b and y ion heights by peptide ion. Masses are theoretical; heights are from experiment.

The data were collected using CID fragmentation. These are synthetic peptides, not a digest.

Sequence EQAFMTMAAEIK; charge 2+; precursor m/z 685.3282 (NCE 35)
258.11 ... 4 <b2>
260.20 ... 8 <y2>
329.15 ... 4 <b3>
389.24 ... 14 <y3>
460.28 ... 24 <y4>
476.21 ... 4 <b4>
521.26 ... 5 <y9 2+>
531.31 ... 35 <y5>
556.78 ... 6 <y10 2+>
607.25 ... 10 <b5>
620.81 ... 4 <y11 2+>
662.35 ... 61 <y6>
708.30 ... 4 <b6>
763.40 ... 95 <y7>
839.34 ... 4 <b7>
894.44 ... 100 <y8>
910.38 ... 4 <b8>
981.42 ... 4 <b9>
1041.51 ... 32 <y9>
1110.46 ... 3 <b10>
1112.55 ... 23 <y10>
1223.54 ... 3 <b11>

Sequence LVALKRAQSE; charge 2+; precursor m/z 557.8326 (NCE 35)
213.16 ... 18 <b2>
235.09 ... 4 <y2>
284.20 ... 16 <b3>
341.24 ... 1 <b6 2+>
359.70 ... 4 <y6 2+>
397.28 ... 3 <b4>
416.24 ... 12 <y7 2+>
434.19 ... 21 <y4>
440.79 ... 8 <b8 2+>
451.76 ... 100 <y8 2+>
484.31 ... 54 <b9 2+>
501.29 ... 33 <y9 2+>
525.38 ... 4 <b5>
590.29 ... 25 <y5>
681.48 ... 10 <b6>
718.38 ... 34 <y6>
752.51 ... 5 <b7>
831.47 ... 17 <y7>
880.57 ... 5 <b8>
902.51 ... 49 <y8>
967.60 ... 5 <b9>
1001.57 ... 3 <y9>

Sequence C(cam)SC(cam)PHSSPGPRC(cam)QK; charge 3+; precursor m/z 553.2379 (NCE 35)
248.07 ... 11 <b2>
321.61 ... 3 <b5 2+>
373.19 ... 7 <y6 2+>
408.10 ... 26 <b3>
408.64 ... 11 <b7 2+>
421.72 ... 13 <y7 2+>
457.17 ... 10 <b8 2+>
465.23 ... 15 <y8 2+>
505.15 ... 3 <b4>
508.75 ... 25 <y9 2+>
577.28 ... 18 <y10 2+>
625.81 ... 100 <y11 2+>
642.21 ... 7 <b5>
688.36 ... 7 <y5>
705.82 ... 49 <y12 2+>
729.24 ... 5 <b6>
745.38 ... 3 <y6>
749.34 ... 15 <y13 2+>
756.30 ... 20 <b13 2+>
816.28 ... 2 <b7>
842.43 ... 10 <y7>
929.46 ... 3 <y8>
1016.49 ... 3 <y9>

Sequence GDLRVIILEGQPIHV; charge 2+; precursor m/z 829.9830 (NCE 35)
255.15 ... 3 <y2>
465.28 ... 5 <y4>
650.36 ... 4 <y6>
654.39 ... 2 <b6>
743.96 ... 100 <y13 2+>
767.48 ... 4 <b7>
771.44 ... 19 <b14 2+>
779.40 ... 2 <y7>
880.56 ... 3 <b8>
892.49 ... 3 <y8>
1005.57 ... 2 <y9>
1009.60 ... 6 <b9>
1066.63 ... 1 <b10>
1194.68 ... 12 <b11>
1404.82 ... 10 <b13>

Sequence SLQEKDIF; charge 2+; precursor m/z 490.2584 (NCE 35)
166.09 ... 34 <y1>
201.12 ... 16 <b2>
279.17 ... 3 <y2>
329.18 ... 6 <b3>
390.20 ... 53 <y6 2+>
394.20 ... 20 <y3>
407.72 ... 6 <b7 2+>
446.74 ... 2 <y7 2+>
458.22 ... 5 <b4>
522.29 ... 4 <y4>
586.32 ... 3 <b5>
651.33 ... 21 <y5>
701.35 ... 9 <b6>
779.39 ... 42 <y6>
814.43 ... 100 <b7>

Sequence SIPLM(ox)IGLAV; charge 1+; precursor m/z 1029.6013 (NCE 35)
472.31 ... 1 <y5>
558.30 ... 8 <b5>
619.35 ... 4 <y6>
671.38 ... 15 <b6>
728.40 ... 11 <b7>
829.49 ... 62 <y8>
841.49 ... 62 <b8>
912.52 ... 100 <b9>

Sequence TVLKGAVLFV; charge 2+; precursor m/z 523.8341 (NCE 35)
201.12 ... 10 <b2>
265.15 ... 26 <y2>
314.21 ... 5 <b3>
378.24 ... 10 <y3>
391.76 ... 6 <b8 2+>
423.78 ... 2 <y8 2+>
442.30 ... 7 <b4>
465.29 ... 100 <b9 2+>
473.31 ... 1 <y9 2+>
477.31 ... 4 <y4>
570.36 ... 5 <b6>
605.37 ... 2 <y6>
669.43 ... 20 <b7>
733.46 ... 5 <y7>
782.51 ... 68 <b8>
846.54 ... 36 <y8>
929.58 ... 22 <b9>

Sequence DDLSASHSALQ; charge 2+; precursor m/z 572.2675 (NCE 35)
231.06 ... 1 <b2>
260.16 ... 18 <y2>
344.15 ... 5 <b3>
418.23 ... 3 <y4>
431.18 ... 6 <b4>
442.69 ... 1 <b9 2+>
457.24 ... 10 <y9 2+>
499.23 ... 10 <b10 2+>
502.21 ... 2 <b5>
514.75 ... 2 <y10 2+>
555.29 ... 5 <y5>
642.32 ... 11 <y6>
713.36 ... 12 <y7>
726.31 ... 4 <b7>
800.39 ... 21 <y8>
813.34 ... 2 <b8>
884.37 ... 39 <b9>
913.47 ... 2 <y9>
997.46 ... 100 <b10>

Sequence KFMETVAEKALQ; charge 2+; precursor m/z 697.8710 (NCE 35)
260.16 ... 11 <y2>
276.17 ... 8 <b2>
407.21 ... 5 <b3>
459.29 ... 13 <y4>
468.73 ... 3 <b8 2+>
494.77 ... 5 <y9 2+>
532.78 ... 8 <b9 2+>
536.25 ... 11 <b4>
560.29 ... 18 <y10 2+>
568.29 ... 26 <b10 2+>
588.34 ... 21 <y5>
624.84 ... 100 <b11 2+>
633.82 ... 13 <y11 2+>
637.30 ... 11 <b5>
659.37 ... 47 <y6>
736.37 ... 34 <b6>
758.44 ... 18 <y7>
807.41 ... 18 <b7>
859.49 ... 24 <y8>
936.45 ... 32 <b8>
988.53 ... 18 <y9>
1064.54 ... 18 <b9>
1119.57 ... 26 <y10>
1135.58 ... 24 <b10>
1248.67 ... 55 <b11>
1266.64 ... 32 <y11>

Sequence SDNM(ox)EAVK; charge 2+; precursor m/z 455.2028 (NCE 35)
147.11 ... 25 <y1>
203.07 ... 25 <b2>
246.18 ... 17 <y2>
317.22 ... 17 <y3>
354.17 ... 34 <y6 2+>
411.69 ... 20 <y7 2+>
446.26 ... 100 <y4>
464.14 ... 5 <b4>
593.19 ... 20 <b5>
664.22 ... 9 <b6>
707.34 ... 87 <y6>
763.29 ... 42 <b7>
822.37 ... 4 <y7>